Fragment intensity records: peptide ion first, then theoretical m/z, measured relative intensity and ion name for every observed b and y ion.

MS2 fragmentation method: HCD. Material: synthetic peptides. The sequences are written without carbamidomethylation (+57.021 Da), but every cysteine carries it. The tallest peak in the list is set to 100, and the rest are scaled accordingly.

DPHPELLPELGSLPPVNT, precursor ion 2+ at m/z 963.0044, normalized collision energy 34
120.0655	1	y1+
213.0870	1	b2+
234.1084	4	y2+
333.1768	1	y3+
350.1459	4	b3+
430.2296	9	y4+
447.1987	1	b4+
514.7560	1	b9++
527.2824	100	y5+
571.2980	1	b10++
576.2413	1	b5+
599.8088	1	b11++
640.3665	1	y6+
643.3248	1	b12++
689.3253	3	b6+
699.8668	1	b13++
802.4094	8	b7+
897.5040	1	y9+
899.4622	1	b8+
1026.5466	1	y10+
1028.5048	1	b9+
1123.5994	1	y11+
1141.5887	1	b10+
1198.6102	1	b11+
1285.6423	2	b12+
1398.7263	2	b13+

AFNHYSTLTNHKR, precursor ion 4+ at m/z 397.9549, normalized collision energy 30
175.1190	80	y1+
219.1128	9	b2+
220.6400	29	y3++
277.6615	17	y4++
303.2139	34	y2+
328.1854	31	y5++
384.7274	23	y6++
419.5547	58	y10+++
435.2512	22	y7++
440.2728	35	y3+
457.5690	35	y11+++
478.7672	37	y8++
506.5918	22	y12+++
554.3157	75	y4+
560.2989	56	y9++
628.8284	26	y10++
655.3634	100	y5+
768.4475	23	y6+
869.4952	15	y7+
956.5272	24	y8+

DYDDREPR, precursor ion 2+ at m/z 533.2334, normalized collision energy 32
175.1190	9	y1+
272.1717	100	y2+
279.0975	5	b2+
279.1613	40	y4++
336.6748	57	y5++
394.1245	1	b3+
394.1883	4	y6++
397.6512	1	b6++
401.2143	2	y3+
475.7200	67	y7++
509.1514	1	b4+
665.2526	9	b5+
787.3693	1	y6+
794.2952	47	b6+
891.3479	2	b7+

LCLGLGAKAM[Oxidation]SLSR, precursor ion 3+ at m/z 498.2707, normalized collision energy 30
175.1190	4	y1+
262.1510	3	y2+
274.1220	54	b2+
375.2350	1	y3+
387.2061	3	b3+
404.7209	10	y7++
440.2395	8	y8++
444.2275	3	b4+
462.2671	6	y4+
468.7502	38	y9++
525.2922	20	y10++
553.8030	84	y11++
609.3025	5	y5+
610.3450	100	y12++
616.3305	15	b12++
680.3396	20	y6+
690.3604	37	y13++
808.4346	9	y7+
879.4717	4	y8+
936.4931	10	y9+
1106.5986	1	y11+